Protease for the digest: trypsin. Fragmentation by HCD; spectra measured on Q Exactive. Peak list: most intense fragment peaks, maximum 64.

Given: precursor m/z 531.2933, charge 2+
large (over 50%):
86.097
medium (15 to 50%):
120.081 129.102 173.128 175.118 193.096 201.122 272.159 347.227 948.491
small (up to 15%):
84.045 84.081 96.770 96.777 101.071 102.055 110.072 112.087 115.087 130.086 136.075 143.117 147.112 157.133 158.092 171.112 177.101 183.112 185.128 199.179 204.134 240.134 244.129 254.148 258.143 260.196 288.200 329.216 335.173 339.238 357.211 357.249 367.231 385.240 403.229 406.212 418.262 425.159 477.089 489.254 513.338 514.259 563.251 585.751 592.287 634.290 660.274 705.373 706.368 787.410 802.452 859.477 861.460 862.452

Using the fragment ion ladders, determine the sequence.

Precursor record: m/z 531.2933 | charge 2+ | neutral mass 1060.572 Da.

The y series goes from the C-terminus, and its starting value is water plus a proton (19.018):
y1 147.112: +128.094 = K
y2 204.134: +57.022 = G
y3 335.173: +131.039 = M
y4 406.212: +71.039 = A
y5 592.287: +186.075 = W
y6 705.373: +113.086 = L/I
y(n) 861.460: +156.087 = a gap that may be R, or G + V (this step gives no order)
y(n) 948.491: +87.031 = S
The last y ion falls 113.09 short of MH+, which corresponds to L/I

Beginning at a proton (1.007), read the b ions from the N-terminus:
b2 201.122: +200.115 = a gap that may be L/I + S, or T + V (this step gives no order)
b3 258.143: +57.021 = G
b4 357.211: +99.068 = V

The peptide comes out as ISGVLWAMGK, calculated mass 1060.574 Da. The steps do not tell L from I, so the letters chosen there are not shown by the ladders.

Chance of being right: 99%
Identified fragments: [(147.112, "y(1)"), (204.134, "y(2)"), (335.173, "y(3)"), (406.212, "y(4)"), (592.287, "y(5)"), (705.373, "y(6)"), (861.460, "y(8)"), (948.491, "y(9)"), (201.122, "b(2)"), (258.143, "b(3)"), (357.211, "b(4)"), (129.102, "y(1)-H2O"), (130.086, "y(1)-NH3"), (787.410, "y(7)-NH3"), (183.112, "b(2)-H2O"), (240.134, "b(3)-H2O"), (173.128, "a(2)"), (329.216, "a(4)"), (244.129, "int(SGV)"), (84.081, "immonium K-NH3"), (86.097, "immonium L/I")]